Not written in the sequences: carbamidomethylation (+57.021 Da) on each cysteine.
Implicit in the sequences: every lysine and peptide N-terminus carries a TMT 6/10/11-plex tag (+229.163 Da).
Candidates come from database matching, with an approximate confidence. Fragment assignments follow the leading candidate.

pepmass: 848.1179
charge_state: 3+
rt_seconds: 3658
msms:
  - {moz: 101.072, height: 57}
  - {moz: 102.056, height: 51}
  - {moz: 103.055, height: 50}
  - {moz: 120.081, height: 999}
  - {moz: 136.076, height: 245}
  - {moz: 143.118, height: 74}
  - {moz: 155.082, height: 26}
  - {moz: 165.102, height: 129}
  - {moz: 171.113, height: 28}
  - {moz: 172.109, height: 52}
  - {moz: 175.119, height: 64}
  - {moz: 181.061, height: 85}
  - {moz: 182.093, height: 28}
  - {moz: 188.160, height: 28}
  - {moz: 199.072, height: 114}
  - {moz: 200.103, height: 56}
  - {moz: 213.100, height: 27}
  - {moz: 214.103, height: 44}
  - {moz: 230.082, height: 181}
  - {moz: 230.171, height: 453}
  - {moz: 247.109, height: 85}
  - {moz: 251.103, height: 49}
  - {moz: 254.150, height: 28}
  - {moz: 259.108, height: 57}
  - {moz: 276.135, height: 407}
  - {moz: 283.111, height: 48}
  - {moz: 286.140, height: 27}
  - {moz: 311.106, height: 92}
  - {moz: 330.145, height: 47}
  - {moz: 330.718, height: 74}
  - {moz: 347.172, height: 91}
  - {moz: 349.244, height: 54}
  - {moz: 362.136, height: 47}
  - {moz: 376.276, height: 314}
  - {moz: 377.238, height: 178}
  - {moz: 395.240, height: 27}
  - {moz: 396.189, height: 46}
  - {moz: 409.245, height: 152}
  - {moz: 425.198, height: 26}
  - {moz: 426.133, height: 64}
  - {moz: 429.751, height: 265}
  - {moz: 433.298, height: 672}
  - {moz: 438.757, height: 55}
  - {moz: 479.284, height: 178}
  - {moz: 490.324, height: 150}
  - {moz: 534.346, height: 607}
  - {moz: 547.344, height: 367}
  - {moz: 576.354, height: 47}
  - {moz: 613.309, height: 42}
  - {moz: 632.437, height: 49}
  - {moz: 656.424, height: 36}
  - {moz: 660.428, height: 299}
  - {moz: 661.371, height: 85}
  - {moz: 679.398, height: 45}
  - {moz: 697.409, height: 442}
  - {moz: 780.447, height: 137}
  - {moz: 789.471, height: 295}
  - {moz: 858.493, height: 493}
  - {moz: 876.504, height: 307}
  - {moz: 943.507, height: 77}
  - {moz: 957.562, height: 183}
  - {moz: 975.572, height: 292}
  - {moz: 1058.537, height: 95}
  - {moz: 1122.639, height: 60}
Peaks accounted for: 101.072 = immonium Q, 102.056 = immonium E, 120.081 = immonium F, 136.076 = immonium Y, 143.118 = internal IG-CO, 171.113 = internal IG, 172.109 = internal QA-CO, 200.103 = internal QA, 230.171 = intact tag, 276.135 = internal FQ, 283.111 = internal YM(ox)-CO, 286.140 = internal AVD, 311.106 = internal YM(ox), 347.172 = internal FQA, 349.244 = a1, 376.276 = y1, 377.238 = b1, 426.133 = internal DYM(ox), 433.298 = y2, 490.324 = b2, 534.346 = y3, 547.344 = b3, 632.437 = a4, 660.428 = b4, 679.398 = y4-H2O, 697.409 = y4, 780.447 = y5-CH4SO, 789.471 = b5, 858.493 = b6-H2O, 876.504 = b6, 943.507 = y6-CH4SO, 957.562 = b7-H2O, 975.572 = b7, 1058.537 = y7-CH4SO, 1122.639 = b8
Ranking: {"FIGLESVFQAVDYM(ox)YTGK": "confident"}
PTMs: oxidation on M14
Formula: C113[13C]8H182N22[15N]2O33S
Calculated mass: 2541.3231 Da
Error: +3.4 ppm
Backbone bonds with an ion: 12 of 17
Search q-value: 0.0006
Protein match: Prostaglandin reductase-3 (Ptgr3, Q8BGC4)
Organism: Mus musculus
Precursor neutral mass: 2541.332 Da

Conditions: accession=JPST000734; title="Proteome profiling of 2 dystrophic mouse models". organism=Mus musculus. Sample details: strain: C57BL/6 background; material: tibialis anterior muscle; health: mixed: healthy and Duchenne muscular dystrophy models; time: 16 weeks of age; multiplexed genotypes: wild type, mdx, mdx52 (3 mice each); fraction: IEF fraction 38. The digestion used trypsin. MS/MS on Q Exactive, fragmentation by HCD.